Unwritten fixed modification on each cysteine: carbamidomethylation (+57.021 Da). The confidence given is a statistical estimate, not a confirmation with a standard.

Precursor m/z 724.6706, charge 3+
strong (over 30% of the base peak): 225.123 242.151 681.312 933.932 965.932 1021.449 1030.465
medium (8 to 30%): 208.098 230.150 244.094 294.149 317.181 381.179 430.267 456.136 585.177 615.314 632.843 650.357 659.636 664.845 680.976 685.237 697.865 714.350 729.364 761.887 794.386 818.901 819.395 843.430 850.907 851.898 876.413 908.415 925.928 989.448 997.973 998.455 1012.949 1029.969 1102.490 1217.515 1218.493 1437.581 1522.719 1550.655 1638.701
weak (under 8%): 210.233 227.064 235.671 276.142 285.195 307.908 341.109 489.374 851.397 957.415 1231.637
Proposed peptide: IQDDNEEVMRLDGYLSM(ox)K
Chance of being right: 99%
Mods: oxidation on M17; Molecular formula: C90H146N24O34S2; Monoisotopic mass: 2170.9875 Da; Precursor error: +1.2 ppm; Intensity explained: 55%; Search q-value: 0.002; Protein match: Neurotransmitter-gated ion-channel ligand-binding domain-containing protein (RvY_06743-1, A0A1D1V301); Residues: 69-86; Precursor neutral mass: 2170.990 Da; Order taken from the database: N5-E6, M9-D12, G13-L15, M17-K18
Annotation:
933.93,y16-CH4SO++
965.93,y16++
242.15,b2
1021.45,y17-NH3++
225.12,b2-NH3
381.18,y3
729.36,y12++
294.15,y2
317.18,y3-CH4SO
908.42,y15++
714.35,y6
819.40,y14-CH4SO++ iso1
850.91,y14++
1029.97,y17++
615.31,y10++
650.36,y6-CH4SO
664.85,y11++
818.90,y14-CH4SO++
230.15,y2-CH4SO
430.27,y4-CH4SO
632.84,y11-CH4SO++
957.42,y16-NH3++

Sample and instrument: Species in the dataset: Ramazzottius varieornatus and Hypsibius exemplaris. Recorded for this sample: material: storage cells; treatment: starved 48 h. Proteolysis: trypsin. The instrument was Orbitrap Exploris 480, and the fragmentation method was HCD.